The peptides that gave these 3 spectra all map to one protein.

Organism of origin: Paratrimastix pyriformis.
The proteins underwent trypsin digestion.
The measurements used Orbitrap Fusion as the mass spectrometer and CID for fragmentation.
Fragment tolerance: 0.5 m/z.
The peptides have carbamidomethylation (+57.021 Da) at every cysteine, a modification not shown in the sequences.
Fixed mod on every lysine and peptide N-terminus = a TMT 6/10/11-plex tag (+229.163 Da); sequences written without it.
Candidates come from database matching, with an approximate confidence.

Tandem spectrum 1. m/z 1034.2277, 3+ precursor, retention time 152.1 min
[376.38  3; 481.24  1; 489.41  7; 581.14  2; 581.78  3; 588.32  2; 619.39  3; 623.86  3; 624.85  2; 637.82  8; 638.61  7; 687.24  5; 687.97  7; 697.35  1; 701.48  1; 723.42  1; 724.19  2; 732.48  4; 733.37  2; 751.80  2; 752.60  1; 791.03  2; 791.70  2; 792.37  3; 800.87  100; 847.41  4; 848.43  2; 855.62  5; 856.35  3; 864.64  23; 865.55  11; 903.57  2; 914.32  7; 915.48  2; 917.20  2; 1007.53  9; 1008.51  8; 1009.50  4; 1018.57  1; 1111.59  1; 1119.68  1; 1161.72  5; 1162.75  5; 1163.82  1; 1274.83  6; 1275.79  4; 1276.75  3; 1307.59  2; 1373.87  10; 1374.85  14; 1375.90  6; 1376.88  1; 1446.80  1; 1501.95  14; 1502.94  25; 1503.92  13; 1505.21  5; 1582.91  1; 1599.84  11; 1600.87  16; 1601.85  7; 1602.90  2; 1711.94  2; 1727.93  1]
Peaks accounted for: 376.38 is y1 +K, 489.41 is y2 +L, 903.57 is y6, 1502.94 is y12, 1599.84 is y13 +P, 800.87 is y13 2+, 864.64 is y14 2+ +Q, 914.32 is y15 2+ +V, 619.39 is b3 +IYL, 732.48 is b4 +I, 1007.53 is b6 +DC, 1161.72 is b8 +PG, 1274.83 is b9 +I, 1373.87 is b10 +V, 1501.95 is b11 +Q, 855.62 is y14-H2O 2+, 791.03 is b12-H2O 2+, 733.37 is b4 isotope, 1275.79 is b9 isotope, 1503.92 is y12 isotope
Sequence: IYLIDCPGIVQPGPNDTDSDLVLK
Chance of being right: 99%
Other candidates: n/a

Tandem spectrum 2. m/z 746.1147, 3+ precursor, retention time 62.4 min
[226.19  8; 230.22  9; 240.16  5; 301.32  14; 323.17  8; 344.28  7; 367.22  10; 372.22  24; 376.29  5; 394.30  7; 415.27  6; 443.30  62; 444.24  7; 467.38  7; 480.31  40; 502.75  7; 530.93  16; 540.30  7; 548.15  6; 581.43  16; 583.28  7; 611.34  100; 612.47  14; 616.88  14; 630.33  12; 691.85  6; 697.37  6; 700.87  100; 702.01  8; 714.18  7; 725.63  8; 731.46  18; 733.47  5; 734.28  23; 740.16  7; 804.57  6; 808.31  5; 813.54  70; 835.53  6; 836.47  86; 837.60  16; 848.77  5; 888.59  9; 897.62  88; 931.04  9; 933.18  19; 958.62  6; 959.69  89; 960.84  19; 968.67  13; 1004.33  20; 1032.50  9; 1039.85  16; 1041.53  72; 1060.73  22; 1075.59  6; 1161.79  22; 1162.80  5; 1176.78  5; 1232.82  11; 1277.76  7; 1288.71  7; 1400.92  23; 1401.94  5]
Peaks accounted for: 376.29 is y1 +K, 733.47 is y2 +K, 367.22 is y2 2+, 959.69 is y4 +PE, 480.31 is y4 2+, 1060.73 is y5 +T, 530.93 is y5 2+, 1161.79 is y6 +T, 581.43 is y6 2+, 1232.82 is y7 +A, 616.88 is y7 2+, 1400.92 is y9 +PA, 700.87 is y9 2+, 813.54 is y11 2+ +PQ, 897.62 is y13 2+ +PA, 933.18 is y14 2+ +A, 968.67 is y15 2+ +A, 301.32 is b1 +A, 372.22 is b2 +A, 443.30 is b3 +A, 540.30 is b4 +P, 611.34 is b5 +A, 836.47 is b7 +PQ, 467.38 is b8 2+ +P, 502.75 is b9 2+ +A, 1075.59 is b10 +A, 1176.78 is b11 +T, 1277.76 is b12 +T, 931.04 is b15 2+ +PEK, 804.57 is y11-H2O 2+, 888.59 is y13-H2O 2+, 630.33 is b12-H2O 2+, 344.28 is a2, 415.27 is a3, 740.16 is p-H2O 3+, 444.24 is b3 isotope, 612.47 is b5 isotope, 837.60 is b7 isotope, 960.84 is y4 isotope, 1162.80 is y6 isotope, 1401.94 is y9 isotope
Sequence: AAAPAPQPAATTPEKK
Chance of being right: 99%
Other candidates: n/a

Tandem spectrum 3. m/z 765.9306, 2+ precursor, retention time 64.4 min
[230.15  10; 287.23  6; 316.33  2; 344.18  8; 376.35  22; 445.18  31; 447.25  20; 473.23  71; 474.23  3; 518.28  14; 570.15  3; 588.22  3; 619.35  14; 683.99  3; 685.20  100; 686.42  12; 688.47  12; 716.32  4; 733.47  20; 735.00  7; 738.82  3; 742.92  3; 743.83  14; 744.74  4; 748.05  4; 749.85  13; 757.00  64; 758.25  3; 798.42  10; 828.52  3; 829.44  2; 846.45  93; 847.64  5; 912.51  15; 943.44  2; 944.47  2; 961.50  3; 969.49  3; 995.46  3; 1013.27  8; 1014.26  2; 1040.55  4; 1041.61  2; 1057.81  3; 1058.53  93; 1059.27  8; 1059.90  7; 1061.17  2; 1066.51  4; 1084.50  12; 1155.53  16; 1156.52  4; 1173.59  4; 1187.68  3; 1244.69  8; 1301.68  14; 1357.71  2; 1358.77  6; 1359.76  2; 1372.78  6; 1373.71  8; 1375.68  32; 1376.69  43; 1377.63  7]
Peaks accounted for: 376.35 is y1 +K, 447.25 is y2 +A, 518.28 is y3 +A, 619.35 is y4 +T, 733.47 is y5 +N, 846.45 is y6 +L, 961.50 is y7 +D, 1058.53 is y8 +P, 1187.68 is y9 +E, 1244.69 is y10 +G, 287.23 is b1 +G, 344.18 is b2 +G, 473.23 is b3 +E, 570.15 is b4 +P, 685.20 is b5 +D, 798.42 is b6 +L, 912.51 is b7 +N, 1084.50 is b9 +TA, 1155.53 is b10 +A, 716.32 is y5-NH3, 828.52 is y6-H2O, 943.44 is y7-H2O, 944.47 is y7-NH3, 1040.55 is y8-H2O, 995.46 is b8-H2O, 1066.51 is b9-H2O, 445.18 is a3, 757.00 is p-H2O 2+, 474.23 is b3 isotope, 847.64 is y6 isotope, 1156.52 is b10 isotope
Sequence: GGEPDLNTAAK
Chance of being right: 99%
Other candidates: n/a

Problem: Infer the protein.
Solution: Nucleolar GTP-binding protein 2 (PAPYR_4925, A0ABQ8UL22).

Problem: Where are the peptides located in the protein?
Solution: IYLIDCPGIVQPGPNDTDSDLVLK (373-396), GGEPDLNTAAK (452-462), AAAPAPQPAATTPEKK (813-828).

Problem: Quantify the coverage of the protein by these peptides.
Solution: 6% coverage, from 51 of 923 residues.